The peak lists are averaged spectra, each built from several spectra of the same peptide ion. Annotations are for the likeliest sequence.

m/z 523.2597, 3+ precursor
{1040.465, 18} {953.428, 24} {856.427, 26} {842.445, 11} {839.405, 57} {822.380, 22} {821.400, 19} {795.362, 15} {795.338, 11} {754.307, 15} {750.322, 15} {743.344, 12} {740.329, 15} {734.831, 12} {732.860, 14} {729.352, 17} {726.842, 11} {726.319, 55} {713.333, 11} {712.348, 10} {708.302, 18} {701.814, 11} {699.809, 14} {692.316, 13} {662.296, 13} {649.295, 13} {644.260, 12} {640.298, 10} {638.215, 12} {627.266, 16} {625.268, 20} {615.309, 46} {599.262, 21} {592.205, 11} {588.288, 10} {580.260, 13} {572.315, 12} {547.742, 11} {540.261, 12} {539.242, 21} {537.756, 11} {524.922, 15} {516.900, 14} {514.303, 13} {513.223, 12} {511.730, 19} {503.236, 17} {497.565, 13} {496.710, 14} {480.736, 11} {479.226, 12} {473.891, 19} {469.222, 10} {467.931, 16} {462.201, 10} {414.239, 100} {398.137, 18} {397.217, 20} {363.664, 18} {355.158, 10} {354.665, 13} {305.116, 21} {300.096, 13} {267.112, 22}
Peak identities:
ion	m/z
y4	414.24
y6 +SN	615.31
y7 +N	729.35
y8 +L	842.45
y10²⁺ +MT	537.76
y13²⁺ +QEH	734.83
b5	625.27
b6 +T	726.32
b6²⁺	363.66
b7 +L	839.41
b8 +N	953.43
b9 +S	1040.47
y4-NH3	397.22
y7-NH3	712.35
y12-NH3²⁺	662.30
b6-H2O	708.30
b6-H2O²⁺	354.67
b6-NH3²⁺	355.16
b7-H2O	821.40
b7-NH3	822.38
b9-H2O²⁺	511.73
int EHM	398.14
Top hit: VQEHMTLNSNPAAR
Posterior probability: 99%
Mods: none; Chemical formula: C64H106N22O22S; Calculated monoisotopic mass: 1566.7573 Da

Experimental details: The material is from Zea mays. Fragmentation method: CID.